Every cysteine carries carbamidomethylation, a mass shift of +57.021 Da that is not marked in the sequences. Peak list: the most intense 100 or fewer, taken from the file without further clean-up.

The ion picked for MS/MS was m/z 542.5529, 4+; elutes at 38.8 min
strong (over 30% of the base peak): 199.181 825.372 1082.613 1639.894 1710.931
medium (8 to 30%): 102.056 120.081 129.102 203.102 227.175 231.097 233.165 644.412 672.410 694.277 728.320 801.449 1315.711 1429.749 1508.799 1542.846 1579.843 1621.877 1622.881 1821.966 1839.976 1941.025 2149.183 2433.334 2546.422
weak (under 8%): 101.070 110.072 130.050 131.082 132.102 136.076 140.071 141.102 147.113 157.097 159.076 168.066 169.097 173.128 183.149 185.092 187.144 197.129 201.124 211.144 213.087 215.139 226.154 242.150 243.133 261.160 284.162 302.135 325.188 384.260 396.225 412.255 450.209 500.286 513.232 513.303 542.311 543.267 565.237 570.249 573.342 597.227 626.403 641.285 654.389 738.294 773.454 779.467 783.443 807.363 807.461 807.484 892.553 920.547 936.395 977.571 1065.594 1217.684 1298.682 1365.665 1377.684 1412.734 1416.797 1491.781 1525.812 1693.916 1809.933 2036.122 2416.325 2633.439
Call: LLTEAPLNPKANREKMTQI
Confidence: probable
Modified residues: none; Chemical formula: C94H163N27O29S; Matched intensity: 53%; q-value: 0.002; Order taken from the database: P9-Q18
Assignments:
ion	m/z
imm(Q)	101.070
imm(E)	102.056
y1	132.102
internal-AP-CO	141.102
internal-AP	169.097
internal-PL-CO	183.149
internal-LT-CO	187.144
internal-LT-H2O	197.129
a2	199.181
internal-TE-CO	203.102
internal-PL	211.144
internal-TE-H2O	213.087
internal-LT	215.139
internal-PK	226.154
b2	227.175
internal-TE	231.097
y2-H2O	242.150
y2-NH3	243.133
internal-TEA	302.135
internal-PLN	325.188
internal-APLN	396.225
y11-NH3	1298.682
y11	1315.711
y12-NH3	1412.734
y12	1429.749
y13-NH3	1525.812
y13	1542.846
y14-H2O	1621.877
y14-H2O isotope	1622.881
y14	1639.894
y15-NH3	1693.916
y15	1710.931
y16-H2O	1821.966
y16	1839.976
y17	1941.025

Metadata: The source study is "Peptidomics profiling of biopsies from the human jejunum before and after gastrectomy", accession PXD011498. In terms of species, the sample is from Homo sapiens. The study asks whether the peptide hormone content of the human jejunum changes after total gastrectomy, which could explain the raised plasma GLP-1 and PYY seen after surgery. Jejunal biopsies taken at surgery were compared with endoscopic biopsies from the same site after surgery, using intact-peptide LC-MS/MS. Sample conditions: material: jejunum biopsy tissue; extract: peptides, guanidine HCl homogenate, acetonitrile precipitation, HLB solid phase extraction, reduced and alkylated. The samples were not digested with a protease. Measured on Q Exactive.